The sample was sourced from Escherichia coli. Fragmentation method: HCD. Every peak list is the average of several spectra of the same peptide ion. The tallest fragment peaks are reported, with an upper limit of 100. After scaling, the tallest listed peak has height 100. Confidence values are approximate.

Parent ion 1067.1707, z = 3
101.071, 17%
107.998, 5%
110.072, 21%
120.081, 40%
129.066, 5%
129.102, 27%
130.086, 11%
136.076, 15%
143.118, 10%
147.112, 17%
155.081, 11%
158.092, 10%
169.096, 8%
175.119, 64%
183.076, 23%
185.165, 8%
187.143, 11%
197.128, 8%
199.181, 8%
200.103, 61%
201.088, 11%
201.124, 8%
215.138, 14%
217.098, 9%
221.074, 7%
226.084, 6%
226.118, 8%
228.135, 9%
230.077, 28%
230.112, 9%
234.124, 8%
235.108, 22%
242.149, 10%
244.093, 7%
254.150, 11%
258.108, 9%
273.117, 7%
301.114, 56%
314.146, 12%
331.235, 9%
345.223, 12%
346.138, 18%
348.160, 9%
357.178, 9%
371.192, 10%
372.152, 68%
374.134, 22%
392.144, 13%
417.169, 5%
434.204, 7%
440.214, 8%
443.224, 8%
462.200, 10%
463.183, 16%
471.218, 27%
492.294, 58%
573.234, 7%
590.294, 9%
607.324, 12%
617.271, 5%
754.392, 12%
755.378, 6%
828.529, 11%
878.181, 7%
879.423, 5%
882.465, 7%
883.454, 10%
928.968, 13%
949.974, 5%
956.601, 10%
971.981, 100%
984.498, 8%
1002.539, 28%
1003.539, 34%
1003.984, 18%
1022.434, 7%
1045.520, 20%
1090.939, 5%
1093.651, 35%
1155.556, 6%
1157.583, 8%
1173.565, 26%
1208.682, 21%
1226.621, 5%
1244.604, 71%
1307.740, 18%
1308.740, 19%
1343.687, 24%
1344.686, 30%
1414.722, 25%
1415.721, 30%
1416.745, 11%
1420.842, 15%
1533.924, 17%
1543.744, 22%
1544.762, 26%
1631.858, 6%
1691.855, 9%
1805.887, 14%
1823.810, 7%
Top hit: M(ox)M(ox)PISGGFANKTQNFEAVAQYQFDFGLR (fairly confident, 85%); something else (doubtful, 15%)
Mods: oxidation on M1 and oxidation on M2
Intensity explained: 36%
Stretches of unproven order: M1-P3, I4-F15, G26-L27
Fragment assignments:
175.119	y1
345.223	y3
492.294	y4
607.324	y5
754.392	y6
882.465	y7
1045.520	y8
1173.565	y9
1244.604	y10
1343.687	y11
1414.722	y12
1543.744	y13
392.144	b3
158.092	y1-NH3
590.294	y5-NH3
1155.556	y9-H2O
1226.621	y10-H2O
374.134	b3-H2O
242.149	int. AVA
348.160	int. FEA
371.192	int. EAVA
462.200	int. NFEA
101.071	imm Q
120.081	imm F
136.076	imm Y
1344.686	y11 isotope
1415.721	y12 isotope
1416.745	y12 2nd isotope
1544.762	y13 isotope